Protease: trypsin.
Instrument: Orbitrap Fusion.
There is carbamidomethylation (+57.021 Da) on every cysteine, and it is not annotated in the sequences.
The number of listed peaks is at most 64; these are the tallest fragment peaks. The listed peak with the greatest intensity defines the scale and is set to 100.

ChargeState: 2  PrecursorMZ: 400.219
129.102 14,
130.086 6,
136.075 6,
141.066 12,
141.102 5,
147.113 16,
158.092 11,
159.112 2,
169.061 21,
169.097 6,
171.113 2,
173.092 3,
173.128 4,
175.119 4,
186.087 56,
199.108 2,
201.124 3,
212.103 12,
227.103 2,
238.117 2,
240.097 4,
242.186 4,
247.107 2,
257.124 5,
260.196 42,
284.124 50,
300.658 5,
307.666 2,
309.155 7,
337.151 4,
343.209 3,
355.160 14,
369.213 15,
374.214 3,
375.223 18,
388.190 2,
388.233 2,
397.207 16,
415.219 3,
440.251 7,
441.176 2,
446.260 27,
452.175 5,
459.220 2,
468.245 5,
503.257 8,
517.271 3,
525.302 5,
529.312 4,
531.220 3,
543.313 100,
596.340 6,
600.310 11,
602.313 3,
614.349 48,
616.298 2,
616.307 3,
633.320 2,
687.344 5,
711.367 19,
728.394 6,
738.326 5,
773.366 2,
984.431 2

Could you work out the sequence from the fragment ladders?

The uncharged mass of the precursor at m/z 400.219 (2+) is 798.423 Da.

The y-ion series, read from the C-terminus, with a start of 19.018 (water plus a proton):
y1 147.113: +128.095 = K
y2 260.196: +113.083 = L/I
y3 375.223: +115.027 = D
y4 446.260: +71.037 = A
y5 543.313: +97.053 = P
y6 614.349: +71.036 = A
y7 728.394: +114.045 = N
From: last y ion; to: whole peptide (MH+); difference: 71.04 = A

Beginning at a proton (1.007), read the b ions from the N-terminus:
b2 186.087: +185.080 = a gap, perhaps A + N, or G + Q
b3 257.124: +71.037 = A

Spectrum assigned to ANAPADLK (calc. 798.424 Da). The steps do not tell L from I, so the letters chosen there are not shown by the ladders.

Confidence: high, 99%
Fragment matches:
ion	m/z
y1	147.113
y2	260.196
y3	375.223
y4	446.260
y5	543.313
y6	614.349
y7	728.394
b2	186.087
b3	257.124
y1-H2O	129.102
y1-NH3	130.086
y2-H2O	242.186
y5-H2O	525.302
y6-H2O	596.340
y7-NH3	711.367
b2-NH3	169.061
b3-NH3	240.097
b4-NH3	337.151
a2	158.092
int. AP-CO	141.102
int. AP	169.097
int. PAD	284.124
int. APAD	355.160
int. PADL	397.207